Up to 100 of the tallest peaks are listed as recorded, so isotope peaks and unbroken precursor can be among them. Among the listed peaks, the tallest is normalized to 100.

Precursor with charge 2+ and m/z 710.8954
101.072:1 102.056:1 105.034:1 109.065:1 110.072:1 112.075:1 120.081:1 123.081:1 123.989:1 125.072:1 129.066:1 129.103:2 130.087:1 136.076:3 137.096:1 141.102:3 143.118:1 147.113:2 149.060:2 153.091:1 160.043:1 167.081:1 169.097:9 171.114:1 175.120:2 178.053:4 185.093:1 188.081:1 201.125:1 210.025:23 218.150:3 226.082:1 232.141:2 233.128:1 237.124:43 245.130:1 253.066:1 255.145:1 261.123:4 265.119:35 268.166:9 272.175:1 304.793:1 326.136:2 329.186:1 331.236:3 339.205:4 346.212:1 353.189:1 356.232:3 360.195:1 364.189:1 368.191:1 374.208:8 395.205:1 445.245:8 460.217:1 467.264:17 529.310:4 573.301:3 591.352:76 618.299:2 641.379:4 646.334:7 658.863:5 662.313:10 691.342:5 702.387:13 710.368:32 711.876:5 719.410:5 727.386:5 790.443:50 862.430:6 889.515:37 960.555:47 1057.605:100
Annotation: y10 = 1057.605, y5 = 591.352, y7 = 790.443, y9 = 960.555, a2 = 237.124, y8 = 889.515, b2 = 265.119, int(PAVAQ) = 467.264, b7 = 702.387, int(VPA) = 268.166, int(PA) = 169.097, int(PYIA) = 445.245, int(PYI) = 374.208, y6 = 719.410, int(PAVA) = 339.205, int(PY) = 261.123, y10²⁺ = 529.310, Imm-Y = 136.076, y3 = 331.236, y2 = 218.150, int(PA-CO) = 141.102, y1-H2O = 129.103, y1 = 147.113, b3 = 364.189, int(AQPY) = 460.217, int(AV) = 171.114, int(YVP) = 360.195, int(PY-CO) = 233.128, y1-NH3 = 130.087, y2-NH3 = 201.125, Imm-Q = 101.072, int(AV-CO) = 143.118
Putative IDs: {"TYVPAVAQPYIAK": "99%"}
Formula: C68H105N15O18 | Theoretical neutral mass: 1419.7762 Da | Precursor mass error: +0.0 ppm | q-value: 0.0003

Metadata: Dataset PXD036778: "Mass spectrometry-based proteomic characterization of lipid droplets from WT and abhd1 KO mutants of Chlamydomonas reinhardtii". Organism of origin: Chlamydomonas reinhardtii. Sample conditions: material: isolated lipid droplets; treatment: nitrogen starvation; genotype: abhd1-1 knockout. The peptides result from digestion with trypsin. The instrument used was Q Exactive HF.